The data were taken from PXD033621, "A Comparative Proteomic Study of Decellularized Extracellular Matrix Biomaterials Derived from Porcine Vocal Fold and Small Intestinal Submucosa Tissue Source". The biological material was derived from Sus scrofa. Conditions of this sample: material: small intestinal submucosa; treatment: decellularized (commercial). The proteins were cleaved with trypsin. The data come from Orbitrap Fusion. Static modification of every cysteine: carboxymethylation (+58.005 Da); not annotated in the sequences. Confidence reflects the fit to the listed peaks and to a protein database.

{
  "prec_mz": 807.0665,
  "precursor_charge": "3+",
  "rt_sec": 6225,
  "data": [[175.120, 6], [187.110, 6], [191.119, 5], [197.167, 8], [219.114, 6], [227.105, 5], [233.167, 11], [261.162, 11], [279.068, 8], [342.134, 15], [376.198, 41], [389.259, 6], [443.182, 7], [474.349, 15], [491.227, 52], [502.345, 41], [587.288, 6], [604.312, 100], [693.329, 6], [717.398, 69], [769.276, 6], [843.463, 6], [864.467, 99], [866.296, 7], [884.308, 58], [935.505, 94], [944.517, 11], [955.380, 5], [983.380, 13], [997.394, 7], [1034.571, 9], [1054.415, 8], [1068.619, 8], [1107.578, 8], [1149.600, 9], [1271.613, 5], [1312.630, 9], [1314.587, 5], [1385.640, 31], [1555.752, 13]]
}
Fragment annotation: {"604.31": "y5+", "864.47": "y7+", "935.51": "y8+", "717.40": "y6+", "491.23": "y4+", "502.35": "b4+", "376.20": "y3+", "1385.64": "b11+", "474.35": "a4+", "342.13": "int PED", "1555.75": "b13+", "233.17": "int IF-CO", "261.16": "int IF", "944.52": "b8+", "1312.63": "y11+", "1034.57": "y9+", "1149.60": "y10+", "279.07": "int M[Dioxidation]D", "1107.58": "b9+", "443.18": "int PEDT", "769.28": "int PEDTYM[Dioxidation]", "389.26": "b3+", "843.46": "b7+", "175.12": "y1+", "587.29": "y5-NH3+", "693.33": "b11++", "219.11": "int AF", "191.12": "int AF-CO", "227.11": "int PE"}
Likeliest peptide: KIFLPEDTYM[Dioxidation]DVAFLLDNSR - fairly high, 90%
Modified residues: dioxidation on M10
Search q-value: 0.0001
Observed mass: 2418.178 Da
Residues whose order the peaks leave open: K1-F3, P5-D7, N18-S19